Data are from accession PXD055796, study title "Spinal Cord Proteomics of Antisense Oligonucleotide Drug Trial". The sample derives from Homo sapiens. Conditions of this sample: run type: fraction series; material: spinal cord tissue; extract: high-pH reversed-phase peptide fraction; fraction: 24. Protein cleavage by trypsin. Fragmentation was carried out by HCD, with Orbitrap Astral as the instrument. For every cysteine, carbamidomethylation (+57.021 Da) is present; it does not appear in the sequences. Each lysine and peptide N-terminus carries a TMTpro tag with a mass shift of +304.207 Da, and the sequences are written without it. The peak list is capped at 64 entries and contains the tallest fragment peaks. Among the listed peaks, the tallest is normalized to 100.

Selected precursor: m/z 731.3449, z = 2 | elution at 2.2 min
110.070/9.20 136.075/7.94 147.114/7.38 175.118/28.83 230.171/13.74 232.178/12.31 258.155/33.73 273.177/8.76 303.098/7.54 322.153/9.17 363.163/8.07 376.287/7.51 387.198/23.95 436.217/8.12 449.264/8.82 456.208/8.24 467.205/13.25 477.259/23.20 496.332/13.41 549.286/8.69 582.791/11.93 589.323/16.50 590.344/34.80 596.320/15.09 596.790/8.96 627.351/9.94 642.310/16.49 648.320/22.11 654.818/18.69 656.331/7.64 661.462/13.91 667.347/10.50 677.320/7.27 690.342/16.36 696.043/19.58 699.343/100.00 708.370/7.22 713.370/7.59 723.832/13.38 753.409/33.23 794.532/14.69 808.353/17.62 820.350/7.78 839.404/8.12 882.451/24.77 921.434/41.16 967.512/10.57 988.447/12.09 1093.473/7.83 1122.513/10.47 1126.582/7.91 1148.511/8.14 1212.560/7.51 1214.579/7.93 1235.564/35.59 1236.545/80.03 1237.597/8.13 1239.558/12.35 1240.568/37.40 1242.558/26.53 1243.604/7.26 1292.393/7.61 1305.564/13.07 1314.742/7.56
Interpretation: GDLYEEEM(ox)R [almost certain]
Modifications: oxidation on M8
Chemical formula: C55[13C]7H97N13[15N]2O23S
Backbone bonds with an ion: 6 of 8
Protein match: Vimentin (VIM, P08670)
Protein's organism: Homo sapiens
Neutral mass: 1460.675 Da
Peptide ends: one end was not made by the enzyme
Identified fragments: {"immonium Y": 136.075, "y1+": 175.118, "y2-CH4SO+": 258.155, "y2+": 322.153, "y3-CH4SO+": 387.198, "a2+": 449.264, "b2+": 477.259, "b3+": 590.344, "precursor-CH4SO++": 699.343, "b4+": 753.409, "b5+": 882.451, "y7-CH4SO+": 921.434}